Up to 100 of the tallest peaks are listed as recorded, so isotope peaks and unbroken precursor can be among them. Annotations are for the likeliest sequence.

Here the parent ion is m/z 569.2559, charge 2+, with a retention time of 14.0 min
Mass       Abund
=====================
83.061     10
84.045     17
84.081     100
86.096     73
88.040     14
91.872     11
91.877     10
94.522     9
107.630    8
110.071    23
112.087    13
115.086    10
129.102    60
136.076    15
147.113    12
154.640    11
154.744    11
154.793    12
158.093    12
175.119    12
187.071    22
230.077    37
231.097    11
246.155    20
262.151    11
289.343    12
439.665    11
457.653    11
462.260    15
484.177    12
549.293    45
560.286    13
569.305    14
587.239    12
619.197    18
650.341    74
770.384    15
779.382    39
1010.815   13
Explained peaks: 650.34 = y6+, 86.10 = L/I immonium, 549.29 = y5+, 779.38 = y7+, 230.08 = b2+, 84.05 = E-H2O immonium, 462.26 = y4+, 88.04 = a1+, 112.09 = R-NH3 immonium, 175.12 = y1+, 158.09 = y1-NH3+, 262.15 = y2+
Leading candidate: DNEETSSLSR
Reliability: 99%
Not ruled out: none found
Modifications: none | Precursor mass error: +2.4 ppm | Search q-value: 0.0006 | Protein: APC membrane recruitment protein 2 (AMER2, Q8N7J2) | Residues: 574-583 | Taxon: Homo sapiens | Observed mass: 1136.497 Da

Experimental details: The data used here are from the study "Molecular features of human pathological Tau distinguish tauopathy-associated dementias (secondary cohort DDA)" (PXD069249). Source organism: Homo sapiens. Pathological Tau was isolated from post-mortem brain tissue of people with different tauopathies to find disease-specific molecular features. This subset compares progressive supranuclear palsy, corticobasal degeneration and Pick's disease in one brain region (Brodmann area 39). Experimental condition: material: brain tissue, Brodmann area 39; extract: sarkosyl-insoluble fraction; clinical group: progressive supranuclear palsy. Cleavage enzyme: trypsin. Fragmentation was carried out by HCD, with Q Exactive HF as the instrument.